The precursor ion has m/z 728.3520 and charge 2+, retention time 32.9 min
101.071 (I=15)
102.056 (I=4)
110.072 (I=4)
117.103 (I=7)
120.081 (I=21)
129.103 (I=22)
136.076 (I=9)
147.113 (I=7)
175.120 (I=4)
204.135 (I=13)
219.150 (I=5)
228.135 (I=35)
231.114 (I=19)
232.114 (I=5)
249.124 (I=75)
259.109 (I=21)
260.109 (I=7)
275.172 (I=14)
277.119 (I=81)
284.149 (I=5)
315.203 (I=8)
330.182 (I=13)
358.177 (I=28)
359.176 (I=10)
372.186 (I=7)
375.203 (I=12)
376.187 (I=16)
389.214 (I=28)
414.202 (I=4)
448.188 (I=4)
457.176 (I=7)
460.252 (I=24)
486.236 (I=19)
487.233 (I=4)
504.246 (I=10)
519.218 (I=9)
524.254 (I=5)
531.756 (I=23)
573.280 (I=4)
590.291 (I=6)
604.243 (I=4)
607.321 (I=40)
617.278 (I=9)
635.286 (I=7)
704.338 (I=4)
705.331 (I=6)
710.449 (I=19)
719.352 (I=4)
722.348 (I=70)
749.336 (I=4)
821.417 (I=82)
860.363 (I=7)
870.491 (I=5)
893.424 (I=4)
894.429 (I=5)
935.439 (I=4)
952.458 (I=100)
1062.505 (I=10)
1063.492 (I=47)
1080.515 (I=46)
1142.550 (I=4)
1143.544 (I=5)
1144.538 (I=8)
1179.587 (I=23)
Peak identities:
* 147.113 = y1
* 204.135 = y2
* 275.172 = y3
* 389.214 = y4
* 460.252 = y5
* 607.321 = y6
* 722.348 = y7
* 821.417 = y8
* 952.458 = y9
* 1080.515 = y10
* 1179.587 = y11
* 590.291 = y11²⁺
* 277.119 = b2
* 376.187 = b3
* 504.246 = b4
* 635.286 = b5
* 129.103 = y1-H2O
* 372.186 = y4-NH3
* 704.338 = y7-H2O
* 935.439 = y9-NH3
* 1062.505 = y10-H2O
* 1063.492 = y10-NH3
* 531.756 = y10-H2O²⁺
* 259.109 = b2-H2O
* 358.177 = b3-H2O
* 486.236 = b4-H2O
* 617.278 = b5-H2O
* 102.056 = a1
* 249.124 = a2
* 719.352 = prec-H2O²⁺
* 228.135 = internal-VQ
* 232.114 = internal-QM-CO
* 260.109 = internal-QM
* 359.176 = internal-VQM
* 375.203 = internal-FVQ
* 101.071 = imm. Q
* 120.081 = imm. F
Plausible peptides: {"EFVQMVDFANAGK": "99%"}
Calculated mass: 1454.6864 Da
Bond coverage: 11 of 12
Source protein: 4-hydroxy-tetrahydrodipicolinate synthase (dapA, Q6LZP8)
Species: Methanococcus maripaludis
Precursor neutral mass: 1454.689 Da

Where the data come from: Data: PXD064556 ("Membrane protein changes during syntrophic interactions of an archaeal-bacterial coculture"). Organisms in this study: Nitratidesulfovibrio vulgaris str. Hildenborough and Methanococcus maripaludis S2. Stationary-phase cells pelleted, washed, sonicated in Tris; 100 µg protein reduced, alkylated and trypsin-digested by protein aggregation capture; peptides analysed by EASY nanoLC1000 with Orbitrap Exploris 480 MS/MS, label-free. The sample: treatment: monoculture; material: whole cells; medium: CCMA medium, anaerobic, 37 °C; time: stationary phase. Peptides were generated by digestion with trypsin. Fragmentation was carried out by HCD, with Orbitrap Exploris 480 as the instrument.